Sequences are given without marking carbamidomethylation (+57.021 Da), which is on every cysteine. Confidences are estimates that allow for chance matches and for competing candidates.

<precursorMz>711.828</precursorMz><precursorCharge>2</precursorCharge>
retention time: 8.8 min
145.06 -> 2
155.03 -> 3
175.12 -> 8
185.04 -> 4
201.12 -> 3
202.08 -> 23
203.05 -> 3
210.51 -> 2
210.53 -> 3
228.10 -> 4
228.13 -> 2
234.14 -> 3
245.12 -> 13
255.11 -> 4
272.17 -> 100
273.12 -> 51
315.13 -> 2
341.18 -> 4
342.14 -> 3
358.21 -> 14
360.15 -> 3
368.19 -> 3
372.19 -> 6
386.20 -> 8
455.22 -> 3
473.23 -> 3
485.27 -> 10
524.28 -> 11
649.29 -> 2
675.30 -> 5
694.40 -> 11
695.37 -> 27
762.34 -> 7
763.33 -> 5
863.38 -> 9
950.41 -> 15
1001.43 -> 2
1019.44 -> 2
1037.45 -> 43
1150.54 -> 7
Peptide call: SGGAISSTSSNSDPR [confident, 99%]
Molecular formula: C54H91N19O26; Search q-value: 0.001; Precursor neutral mass: 1421.641 Da; Cleavage: one end was not made by the enzyme; Order not fixed by the main ion series: S1-G2, S10-D13
Peak identities:
145.06 -> 2 = b2
155.03 -> 3 = unknown
175.12 -> 8 = y1
185.04 -> 4 = unknown
201.12 -> 3 = internal-IS
202.08 -> 23 = b3
203.05 -> 3 = unknown
210.51 -> 2 = unknown
210.53 -> 3 = unknown
228.10 -> 4 = unknown
228.13 -> 2 = unknown
234.14 -> 3 = unknown
245.12 -> 13 = a4
255.11 -> 4 = b4-H2O
272.17 -> 100 = y2
273.12 -> 51 = b4
315.13 -> 2 = unknown
341.18 -> 4 = unknown
342.14 -> 3 = unknown
358.21 -> 14 = a5
360.15 -> 3 = unknown
368.19 -> 3 = b5-H2O
372.19 -> 6 = unknown
386.20 -> 8 = b5
455.22 -> 3 = b6-H2O
473.23 -> 3 = b6
485.27 -> 10 = unknown
524.28 -> 11 = unknown
649.29 -> 2 = unknown
675.30 -> 5 = y6
694.40 -> 11 = unknown
695.37 -> 27 = unknown
762.34 -> 7 = y7
763.33 -> 5 = unknown
863.38 -> 9 = y8
950.41 -> 15 = y9
1001.43 -> 2 = unknown
1019.44 -> 2 = unknown
1037.45 -> 43 = y10
1150.54 -> 7 = y11

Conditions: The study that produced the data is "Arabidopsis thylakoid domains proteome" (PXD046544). Biological source: Arabidopsis thaliana. Experimental condition: strain: Col-0; genotype: wild type; material: thylakoid stroma lamellae fraction. Protease: trypsin. Data were collected with HCD fragmentation on Q Exactive.